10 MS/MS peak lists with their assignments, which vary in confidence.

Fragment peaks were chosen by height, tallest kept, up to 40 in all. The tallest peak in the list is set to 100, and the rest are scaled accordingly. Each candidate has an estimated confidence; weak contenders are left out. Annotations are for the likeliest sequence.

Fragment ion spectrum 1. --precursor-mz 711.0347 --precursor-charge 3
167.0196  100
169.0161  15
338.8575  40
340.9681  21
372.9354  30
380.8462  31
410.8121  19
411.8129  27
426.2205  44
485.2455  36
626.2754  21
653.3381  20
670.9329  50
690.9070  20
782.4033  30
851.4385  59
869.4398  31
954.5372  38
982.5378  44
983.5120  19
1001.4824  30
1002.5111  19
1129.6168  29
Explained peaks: no assignments
Top candidate: unknown

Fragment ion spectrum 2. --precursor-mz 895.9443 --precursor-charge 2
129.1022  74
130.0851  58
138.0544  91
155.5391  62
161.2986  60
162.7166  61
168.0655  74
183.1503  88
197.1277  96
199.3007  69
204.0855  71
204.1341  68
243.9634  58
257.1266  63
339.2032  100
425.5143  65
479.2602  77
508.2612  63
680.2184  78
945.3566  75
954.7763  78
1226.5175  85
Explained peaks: no assignments
Top candidate: unidentified

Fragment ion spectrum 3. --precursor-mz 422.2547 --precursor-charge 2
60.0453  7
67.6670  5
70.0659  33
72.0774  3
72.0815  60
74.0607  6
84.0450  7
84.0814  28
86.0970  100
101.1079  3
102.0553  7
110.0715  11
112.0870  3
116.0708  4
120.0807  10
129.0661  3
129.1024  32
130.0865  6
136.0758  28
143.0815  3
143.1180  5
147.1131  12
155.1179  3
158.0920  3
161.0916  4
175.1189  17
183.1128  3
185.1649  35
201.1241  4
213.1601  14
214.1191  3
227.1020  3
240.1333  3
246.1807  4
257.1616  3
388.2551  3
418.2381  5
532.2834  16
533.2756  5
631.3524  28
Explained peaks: 175.1189 y1; 418.2381 y4; 532.2834 y5; 631.3524 y6; 213.1601 b2; 158.0920 y1-NH3; 185.1649 a2; 143.0815 int AA; 214.1191 int VN; 72.0815 V immonium; 74.0607 T immonium; 86.0970 L/I immonium; 112.0870 R-NH3 immonium
Top candidate: LVVNAATR [medium]

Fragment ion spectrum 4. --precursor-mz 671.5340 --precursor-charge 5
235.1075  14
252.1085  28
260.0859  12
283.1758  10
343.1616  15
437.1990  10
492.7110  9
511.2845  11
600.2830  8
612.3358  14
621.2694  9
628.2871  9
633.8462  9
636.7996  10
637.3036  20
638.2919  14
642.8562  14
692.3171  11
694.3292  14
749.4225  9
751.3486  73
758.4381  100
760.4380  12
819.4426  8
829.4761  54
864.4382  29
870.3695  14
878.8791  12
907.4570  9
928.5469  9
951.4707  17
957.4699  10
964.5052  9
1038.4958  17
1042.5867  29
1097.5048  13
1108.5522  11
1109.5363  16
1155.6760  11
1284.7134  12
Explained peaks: no assignments
Top candidate: no confident match

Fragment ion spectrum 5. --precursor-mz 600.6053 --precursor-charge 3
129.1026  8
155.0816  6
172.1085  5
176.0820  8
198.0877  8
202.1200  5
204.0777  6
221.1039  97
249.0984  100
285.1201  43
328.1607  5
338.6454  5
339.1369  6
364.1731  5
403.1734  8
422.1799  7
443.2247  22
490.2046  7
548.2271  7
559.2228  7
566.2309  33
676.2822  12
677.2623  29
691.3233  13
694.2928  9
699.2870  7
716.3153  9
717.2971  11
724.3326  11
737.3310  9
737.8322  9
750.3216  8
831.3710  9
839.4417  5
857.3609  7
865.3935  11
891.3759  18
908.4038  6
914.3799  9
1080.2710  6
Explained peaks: no assignments
Top candidate: unassigned

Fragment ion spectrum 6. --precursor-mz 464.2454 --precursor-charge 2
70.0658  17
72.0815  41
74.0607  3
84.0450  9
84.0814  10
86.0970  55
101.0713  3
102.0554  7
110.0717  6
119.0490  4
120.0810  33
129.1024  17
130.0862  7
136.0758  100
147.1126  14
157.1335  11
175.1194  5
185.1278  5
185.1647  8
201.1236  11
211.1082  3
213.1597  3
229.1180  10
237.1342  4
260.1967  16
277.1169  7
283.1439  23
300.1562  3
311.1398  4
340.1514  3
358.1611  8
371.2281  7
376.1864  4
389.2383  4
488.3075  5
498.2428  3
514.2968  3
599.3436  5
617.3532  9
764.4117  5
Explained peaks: 147.1126 y1; 260.1967 y2; 389.2383 y3; 488.3075 y4; 617.3532 y5; 764.4117 y6; 311.1398 b2; 129.1024 y1-H2O; 130.0862 y1-NH3; 371.2281 y3-H2O; 599.3436 y5-H2O; 283.1439 a2; 201.1236 int EV-CO; 211.1082 int EV-H2O; 229.1180 int EV; 277.1169 int FE; 340.1514 int EVE-H2O; 358.1611 int EVE; 376.1864 int FEV; 72.0815 V immonium; 84.0450 E-H2O immonium; 84.0814 K-NH3 immonium; 86.0970 L/I immonium; 102.0554 E immonium; 120.0810 F immonium; 136.0758 Y immonium
Top candidate: YFEVELK [fairly high]
Mods: none

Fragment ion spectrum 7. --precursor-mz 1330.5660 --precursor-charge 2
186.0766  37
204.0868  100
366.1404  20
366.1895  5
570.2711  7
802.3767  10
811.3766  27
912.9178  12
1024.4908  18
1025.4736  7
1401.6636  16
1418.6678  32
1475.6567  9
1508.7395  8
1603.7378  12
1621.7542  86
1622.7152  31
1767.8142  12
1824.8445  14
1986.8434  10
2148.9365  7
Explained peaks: no assignments
Top candidate: unidentified

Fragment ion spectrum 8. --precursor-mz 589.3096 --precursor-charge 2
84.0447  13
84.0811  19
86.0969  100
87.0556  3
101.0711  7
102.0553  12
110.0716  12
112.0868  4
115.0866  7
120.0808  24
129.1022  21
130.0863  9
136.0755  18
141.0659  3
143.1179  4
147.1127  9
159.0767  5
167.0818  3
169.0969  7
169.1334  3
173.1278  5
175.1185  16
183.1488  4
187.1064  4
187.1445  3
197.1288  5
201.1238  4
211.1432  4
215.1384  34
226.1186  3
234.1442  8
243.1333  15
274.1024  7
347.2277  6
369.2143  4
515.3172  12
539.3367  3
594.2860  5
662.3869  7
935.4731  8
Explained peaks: 147.1127 y1; 234.1442 y2; 347.2277 y3; 515.3172 y5; 662.3869 y6; 935.4731 y9; 243.1333 b2; 129.1022 y1-H2O; 130.0863 y1-NH3; 215.1384 a2; 141.0659 int SA-H2O; 159.0767 int SA; 169.0969 int PA; 173.1278 int LS-CO; 201.1238 int LS; 274.1024 int SAD; 369.2143 int PALS; 84.0447 E-H2O immonium; 84.0811 K-NH3 immonium; 86.0969 L/I immonium; 102.0553 E immonium; 120.0808 F immonium
Top candidate: LESADFPALSK [fairly high]
Mods: none

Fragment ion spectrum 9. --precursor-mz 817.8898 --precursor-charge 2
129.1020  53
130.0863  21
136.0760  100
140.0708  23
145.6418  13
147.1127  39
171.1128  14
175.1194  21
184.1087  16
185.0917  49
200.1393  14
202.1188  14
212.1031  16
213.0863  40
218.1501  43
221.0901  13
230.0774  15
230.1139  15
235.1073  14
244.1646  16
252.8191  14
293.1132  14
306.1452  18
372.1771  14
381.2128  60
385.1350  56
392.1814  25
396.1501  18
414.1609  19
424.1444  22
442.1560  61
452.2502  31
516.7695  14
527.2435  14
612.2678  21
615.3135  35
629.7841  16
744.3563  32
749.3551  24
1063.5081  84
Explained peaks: no assignments
Top candidate: unknown

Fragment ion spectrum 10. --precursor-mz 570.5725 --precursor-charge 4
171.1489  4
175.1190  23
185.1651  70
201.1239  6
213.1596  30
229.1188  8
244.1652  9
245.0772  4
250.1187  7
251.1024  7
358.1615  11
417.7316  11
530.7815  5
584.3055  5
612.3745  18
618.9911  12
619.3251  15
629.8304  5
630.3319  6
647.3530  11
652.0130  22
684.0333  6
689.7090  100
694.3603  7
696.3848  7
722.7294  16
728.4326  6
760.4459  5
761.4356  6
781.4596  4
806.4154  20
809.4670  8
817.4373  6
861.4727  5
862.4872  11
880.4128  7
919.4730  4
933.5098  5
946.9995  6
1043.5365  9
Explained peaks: no assignments
Top candidate: no reliable match

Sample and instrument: Enzyme: trypsin. The measurements used Q Exactive as the mass spectrometer and HCD for fragmentation.